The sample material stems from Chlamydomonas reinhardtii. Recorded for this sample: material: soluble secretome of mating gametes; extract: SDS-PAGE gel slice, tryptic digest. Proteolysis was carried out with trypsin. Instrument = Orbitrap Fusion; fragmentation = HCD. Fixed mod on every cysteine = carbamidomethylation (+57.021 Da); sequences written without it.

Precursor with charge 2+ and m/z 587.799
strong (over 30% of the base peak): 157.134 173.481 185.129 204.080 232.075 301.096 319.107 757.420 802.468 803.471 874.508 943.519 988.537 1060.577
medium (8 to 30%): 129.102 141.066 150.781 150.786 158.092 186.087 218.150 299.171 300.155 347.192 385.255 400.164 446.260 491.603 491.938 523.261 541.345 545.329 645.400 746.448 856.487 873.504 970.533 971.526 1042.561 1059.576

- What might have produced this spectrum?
  #1 CASVSEGVPLR (99%)

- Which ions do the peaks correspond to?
  158.09  y1-NH3
204.08  a2
232.08  b2
301.10  b3-H2O
319.11  b3
385.26  y3
400.16  b4-H2O
541.35  y5
757.42  y7
856.49  y8
943.52  y9
Another precursor seems to contribute: IANAGTVVVEAK (2+, m/z 586.34): b2 185.13, y2 218.15, b3 299.17, y3 347.19, y4 446.26, y5 545.33, y8 802.47, y9 873.50